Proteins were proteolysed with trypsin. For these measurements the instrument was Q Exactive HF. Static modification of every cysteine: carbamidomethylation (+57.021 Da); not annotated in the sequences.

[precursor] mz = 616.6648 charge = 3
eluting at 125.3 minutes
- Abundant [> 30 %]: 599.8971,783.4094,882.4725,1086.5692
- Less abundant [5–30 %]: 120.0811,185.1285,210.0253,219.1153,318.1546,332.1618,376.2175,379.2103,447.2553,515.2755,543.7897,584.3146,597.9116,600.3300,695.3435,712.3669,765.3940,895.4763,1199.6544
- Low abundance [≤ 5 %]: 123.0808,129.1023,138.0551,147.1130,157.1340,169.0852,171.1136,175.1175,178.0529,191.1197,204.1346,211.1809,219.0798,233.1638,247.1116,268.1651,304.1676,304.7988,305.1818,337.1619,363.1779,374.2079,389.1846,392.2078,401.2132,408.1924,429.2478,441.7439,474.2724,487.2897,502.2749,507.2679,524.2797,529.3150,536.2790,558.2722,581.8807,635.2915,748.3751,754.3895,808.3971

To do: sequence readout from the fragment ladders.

From precursor m/z 616.6648 and charge 3+, the neutral mass comes to 1846.973 Da.

Series: y; read from: C-terminus; start: water plus a proton (19.018):
y1 147.1130: +128.0952 = K
y2 204.1346: +57.0216 = G
y3 305.1818: +101.0472 = T
y4 376.2175: +71.0357 = A
y5 447.2553: +71.0378 = A
y6 584.3146: +137.0593 = H
y7 712.3669: +128.0523 = Q
y8 783.4094: +71.0425 = A
y9 882.4725: +99.0631 = V
y11 1086.5692: +204.0967 = possibly F + G
y12 1199.6544: +113.0852 = L/I
Between the last y ion and the whole peptide (MH+): 648.33 = residues not identified by this step

From a start of one proton (1.007), the b ions read from the N-terminal end:
b2 185.1285: +184.1212 = possibly A + L/I
b3 332.1618: +147.0333 = M(+15.99)
b5 502.2749: +170.1131 = possibly A + V, or G + L/I

Between the cleavages of b 502.2749 and y 1199.6544, by the precursor mass: 147.06 = F

Result: [gap 184.1212]M[Oxidation][gap 170.1131]FL[gap 204.0967]VAQHAATGK, incomplete where a mass is shown. Read L as L or I.

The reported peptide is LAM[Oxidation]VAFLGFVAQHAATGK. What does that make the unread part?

184.1212 Da is LA, whose residues add up to 184.121.
170.1131 Da is VA, whose residues add up to 170.106.
204.0967 Da is GF, whose residues add up to 204.090.
Total: 1846.976 Da calculated, 1846.973 Da from the precursor.

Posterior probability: 99%
Fragment ions: immonium F at 120.0811; y1-H2O at 129.1023; y1 at 147.1130; a2 at 157.1340; internal VA at 171.1136; b2 at 185.1285; y2 at 204.1346; internal AM[Oxidation] at 219.0798; internal M[Oxidation]V-CO at 219.1153; internal M[Oxidation]V at 247.1116; b3-CH4SO at 268.1651; a3 at 304.1676; y3 at 305.1818; b3 at 332.1618; internal AQH at 337.1619; y4 at 376.2175; internal AM[Oxidation]VA at 389.1846; y8^2 at 392.2078; y5-H2O at 429.2478; y9^2 at 441.7439; y5 at 447.2553; a5 at 474.2724; b5 at 502.2749; y10^2 at 515.2755; y11^2 at 543.7897; y6 at 584.3146; y12^2 at 600.3300; y7-NH3 at 695.3435; y7 at 712.3669; y8-H2O at 765.3940; y8 at 783.4094; y9 at 882.4725; y11 at 1086.5692; y12 at 1199.6544